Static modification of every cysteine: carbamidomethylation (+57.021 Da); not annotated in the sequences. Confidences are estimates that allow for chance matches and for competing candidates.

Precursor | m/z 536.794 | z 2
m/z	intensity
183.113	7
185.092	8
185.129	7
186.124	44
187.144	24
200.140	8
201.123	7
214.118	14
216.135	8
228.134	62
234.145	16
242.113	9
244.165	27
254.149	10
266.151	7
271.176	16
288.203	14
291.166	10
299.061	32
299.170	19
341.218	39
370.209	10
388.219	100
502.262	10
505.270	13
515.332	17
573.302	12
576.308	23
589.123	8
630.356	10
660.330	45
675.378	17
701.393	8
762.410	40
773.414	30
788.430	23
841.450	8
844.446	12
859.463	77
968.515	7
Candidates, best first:
  NVASADQVLR	98%
Modifications: none; Theoretical neutral mass: 1071.5673 Da; Share of listed intensity explained: 31%; Bonds covered: 6 of 9; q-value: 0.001; Taxon: Leishmania mexicana; Precursor neutral mass: 1071.573 Da; Residues the ladder does not order: N1-V2, Q7-V8, L9-R10
Assigned peaks: 288.203: y2 | 515.332: y4 | 630.356: y5 | 701.393: y6 | 788.430: y7 | 859.463: y8 | 214.118: b2 | 271.176: y2-NH3 | 841.450: y8-H2O | 186.124: a2 | 341.218: QVL internal
Apparently also in the isolation window: GGLALSANPGSK, charge 2, m/z 536.29; its peaks: 228.134: b3 | 234.145: y2 | 291.166: y3 | 299.170: b4 | 388.219: y4 | 502.262: y5 | 573.302: y6 | 660.330: y7 | 773.414: y8 | 844.446: y9

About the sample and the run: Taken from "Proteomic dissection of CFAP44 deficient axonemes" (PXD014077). The sample was sourced from Leishmania mexicana MHOM/GT/2001/U1103. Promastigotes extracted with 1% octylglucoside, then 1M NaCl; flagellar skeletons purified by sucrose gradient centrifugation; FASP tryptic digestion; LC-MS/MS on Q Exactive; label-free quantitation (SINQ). Sample conditions: strain: MHOM/GT/2001/U1103 Cas9 T7; material: flagellar skeletons (axonemes) of promastigotes; genotype: parental (Cas9 T7); extract: detergent- and salt-insoluble flagellar skeleton fraction. Proteins were cut into peptides with trypsin. Fragmentation was carried out by HCD, with Q Exactive as the instrument.